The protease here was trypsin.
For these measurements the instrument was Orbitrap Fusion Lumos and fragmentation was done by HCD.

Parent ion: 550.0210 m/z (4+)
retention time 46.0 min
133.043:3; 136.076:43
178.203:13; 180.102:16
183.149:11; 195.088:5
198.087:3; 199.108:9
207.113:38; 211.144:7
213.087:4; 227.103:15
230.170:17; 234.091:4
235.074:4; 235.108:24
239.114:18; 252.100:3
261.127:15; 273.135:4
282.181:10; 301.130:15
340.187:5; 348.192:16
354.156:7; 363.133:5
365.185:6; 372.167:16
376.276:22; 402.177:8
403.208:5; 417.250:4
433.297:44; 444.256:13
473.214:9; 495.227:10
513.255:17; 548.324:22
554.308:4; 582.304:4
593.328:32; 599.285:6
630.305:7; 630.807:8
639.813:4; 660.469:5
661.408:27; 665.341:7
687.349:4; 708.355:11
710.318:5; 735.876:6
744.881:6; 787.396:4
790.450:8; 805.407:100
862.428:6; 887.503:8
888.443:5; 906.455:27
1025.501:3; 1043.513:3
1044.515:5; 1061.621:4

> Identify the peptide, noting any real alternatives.
1) AYLM(ox)SQPLAYHTPDC(cam)GK(tmt): 99%

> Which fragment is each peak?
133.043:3 immonium C(cam); 136.076:43 immonium Y
178.203:13 none; 180.102:16 none
183.149:11 int PL-CO; 195.088:5 none
198.087:3 none; 199.108:9 int TP
207.113:38 a2; 211.144:7 int PL
213.087:4 int PD; 227.103:15 none
230.170:17 whole tag; 234.091:4 none
235.074:4 int M(ox)S; 235.108:24 b2
239.114:18 int HT; 252.100:3 none
261.127:15 int LM(ox); 273.135:4 int YH-CO
282.181:10 int PLA; 301.130:15 int YH
340.187:5 none; 348.192:16 b3
354.156:7 none; 363.133:5 int M(ox)SQ
365.185:6 none; 372.167:16 int AYH
376.276:22 y1; 402.177:8 int YHT
403.208:5 y5²⁺; 417.250:4 none
433.297:44 y2; 444.256:13 none
473.214:9 int AYHT; 495.227:10 b4
513.255:17 y7-H2O²⁺; 548.324:22 none
554.308:4 none; 582.304:4 int PLAYH
593.328:32 y3; 599.285:6 none
630.305:7 y9-H2O²⁺; 630.807:8 y9-H2O²⁺ iso1
639.813:4 none; 660.469:5 none
661.408:27 none; 665.341:7 none
687.349:4 none; 708.355:11 y4
710.318:5 b6; 735.876:6 none
744.881:6 none; 787.396:4 y5-H2O
790.450:8 none; 805.407:100 y5
862.428:6 none; 887.503:8 none
888.443:5 y6-H2O; 906.455:27 y6
1025.501:3 y7-H2O; 1043.513:3 y7
1044.515:5 none; 1061.621:4 none

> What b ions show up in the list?
b2, b3, b4 and b6.

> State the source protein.
Betaine--homocysteine S-methyltransferase 1 (Bhmt, O35490), residues 242 to 258.

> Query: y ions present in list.
y1, y2, y3, y4, y5, y6 and y7.

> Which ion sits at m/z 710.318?
The peak at m/z 710.318 is the ion b6, which here means the first 6 residues (AYLMSQ), charge 1+.